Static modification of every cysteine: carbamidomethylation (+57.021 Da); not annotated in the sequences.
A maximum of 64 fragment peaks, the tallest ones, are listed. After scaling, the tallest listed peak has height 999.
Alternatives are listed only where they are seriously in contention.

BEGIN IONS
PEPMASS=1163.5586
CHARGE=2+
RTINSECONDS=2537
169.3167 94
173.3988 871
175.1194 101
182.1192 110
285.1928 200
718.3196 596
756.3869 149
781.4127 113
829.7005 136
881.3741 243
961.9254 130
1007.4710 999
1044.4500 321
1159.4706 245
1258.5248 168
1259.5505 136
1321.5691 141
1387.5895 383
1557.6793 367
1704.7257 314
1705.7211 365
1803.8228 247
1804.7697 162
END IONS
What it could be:
1. AAGLPIVM(+15.99)GLEVDYYPEAMDR	0.99
Mods: oxidation on M8
Theoretical neutral mass: 2325.1021 Da
Error: +0.2 ppm
Share of listed intensity explained: 66%
Cleavages seen: 11 of 20
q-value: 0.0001
Species: Ferrimicrobium acidiphilum
Observed mass: 2325.103 Da
Order not fixed by the main ion series: A1-L4, P5-I6, G9-L10, P16-D20
Labelled peaks: 175.1194 = y1; 718.3196 = y6; 881.3741 = y7; 1007.4710 = y17^2; 1044.4500 = y8; 1159.4706 = y9; 1258.5248 = y10; 1387.5895 = y11; 1557.6793 = y13; 1704.7257 = y14; 1705.7211 = y14 13C; 1803.8228 = y15

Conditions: Sample origin: Ferrimicrobium acidiphilum DSM 19497. Sample conditions: run type: fraction series; strain: DSM 19497; material: cells; fraction: basic reverse phase fraction 10. Proteins were cut into peptides with trypsin. MS/MS on Orbitrap Fusion, fragmentation by HCD.